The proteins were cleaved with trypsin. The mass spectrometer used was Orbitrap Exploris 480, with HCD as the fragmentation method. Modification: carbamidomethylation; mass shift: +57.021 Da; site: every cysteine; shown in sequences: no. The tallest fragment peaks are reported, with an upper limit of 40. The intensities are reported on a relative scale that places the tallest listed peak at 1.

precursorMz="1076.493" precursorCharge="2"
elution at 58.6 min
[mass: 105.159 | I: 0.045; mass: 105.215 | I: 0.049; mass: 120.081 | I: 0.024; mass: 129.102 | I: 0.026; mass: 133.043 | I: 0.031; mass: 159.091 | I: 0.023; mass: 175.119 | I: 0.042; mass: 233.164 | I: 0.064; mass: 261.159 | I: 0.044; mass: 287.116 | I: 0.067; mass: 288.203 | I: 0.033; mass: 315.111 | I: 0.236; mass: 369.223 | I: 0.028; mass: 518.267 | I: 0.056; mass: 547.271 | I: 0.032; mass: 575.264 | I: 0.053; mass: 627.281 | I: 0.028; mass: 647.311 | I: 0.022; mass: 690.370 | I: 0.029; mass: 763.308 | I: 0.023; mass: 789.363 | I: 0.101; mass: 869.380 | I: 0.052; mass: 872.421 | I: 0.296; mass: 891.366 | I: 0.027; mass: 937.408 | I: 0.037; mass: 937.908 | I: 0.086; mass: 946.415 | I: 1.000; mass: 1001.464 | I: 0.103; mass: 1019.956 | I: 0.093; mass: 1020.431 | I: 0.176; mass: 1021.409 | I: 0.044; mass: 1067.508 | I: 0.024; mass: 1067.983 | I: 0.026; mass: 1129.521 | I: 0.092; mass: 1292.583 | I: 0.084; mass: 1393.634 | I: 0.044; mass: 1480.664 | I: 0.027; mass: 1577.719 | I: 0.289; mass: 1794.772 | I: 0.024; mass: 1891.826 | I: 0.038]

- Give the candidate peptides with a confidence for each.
  IFPGCPSTYQEPQESQQR
Estimated confidence: 0.99
Other candidates: nothing close

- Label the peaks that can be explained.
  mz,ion
175.119,y1
518.267,y4
647.311,y5
872.421,y7
1001.464,y8
1129.521,y9
1292.583,y10
1393.634,y11
1480.664,y12
1577.719,y13
789.363,y13^2
869.380,y14^2
1794.772,y15
1891.826,y16
946.415,y16^2
1019.956,y17^2
261.159,b2
575.264,b5
937.408,y16-18^2
937.908,y16-17^2
233.164,a2
547.271,a5
1067.983,parent-17^2
315.111,internal PGC
120.081,immonium F
133.043,immonium C(cam)

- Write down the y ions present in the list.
  y1, y4, y5, y7, y8, y9, y10, y11, y12, y13, y14, y15, y16 and y17.

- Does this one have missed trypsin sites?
  None were missed.

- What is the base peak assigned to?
  That peak, m/z 946.415, is y16^2: the last 16 residues (PGCPSTYQEPQESQQR), charge 2+.